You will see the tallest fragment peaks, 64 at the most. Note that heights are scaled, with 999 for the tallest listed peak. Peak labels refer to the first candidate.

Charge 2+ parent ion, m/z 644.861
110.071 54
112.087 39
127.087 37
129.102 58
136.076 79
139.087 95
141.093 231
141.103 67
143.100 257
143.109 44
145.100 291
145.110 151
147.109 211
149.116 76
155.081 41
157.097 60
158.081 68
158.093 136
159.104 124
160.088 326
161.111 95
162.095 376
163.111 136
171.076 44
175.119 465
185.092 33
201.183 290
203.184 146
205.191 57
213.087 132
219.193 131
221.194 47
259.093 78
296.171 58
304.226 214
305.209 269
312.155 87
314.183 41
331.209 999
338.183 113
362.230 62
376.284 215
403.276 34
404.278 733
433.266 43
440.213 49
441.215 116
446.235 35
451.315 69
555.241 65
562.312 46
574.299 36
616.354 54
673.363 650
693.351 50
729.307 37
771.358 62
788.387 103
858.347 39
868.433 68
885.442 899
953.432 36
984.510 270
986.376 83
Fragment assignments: 175.119 y1 +R | 331.209 y3 +GV | 446.235 y4 +D | 574.299 y5 +Q | 673.363 y6 +V | 788.387 y7 +D | 885.442 y8 +P | 404.278 b1 +[+304.2054]-V | 158.093 y1-NH3 | 314.183 y3-NH3 | 771.358 y7-NH3 | 376.284 a1 | 129.102 internal GV-CO | 157.097 internal GV | 185.092 internal PD-CO | 213.087 internal PD | 312.155 internal PDV | 440.213 internal PDVQ | 555.241 internal PDVQD | 112.087 imm. R-NH3
Plausible peptides:
  [+304.2054]-VPDVQDGVR	almost certain, 99%
Chemical formula: C48[13C]7H93N16[15N]O18 | Calculated mass: 1287.7090 Da | Intensity explained: 48% | Bonds covered: 7 of 8 | Protein match: Plectin (PLEC, Q15149) | Position in protein: 402-410 | Protein's organism: Homo sapiens | Residues the ladder does not order: G7-V8
Another precursor seems to contribute: [+304.2054]-QEMMEYR (2+), giving 338.183 y2 | 562.312 b2 | 693.351 b3 | 729.307 y5 | 858.347 y6 | 953.432 b5

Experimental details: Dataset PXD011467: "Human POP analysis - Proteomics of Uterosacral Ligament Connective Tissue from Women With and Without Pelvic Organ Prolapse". Organism: Homo sapiens. Sample details: material: uterosacral ligament connective tissue. Proteins were proteolysed with trypsin. Mass spectrometer used: Q Exactive.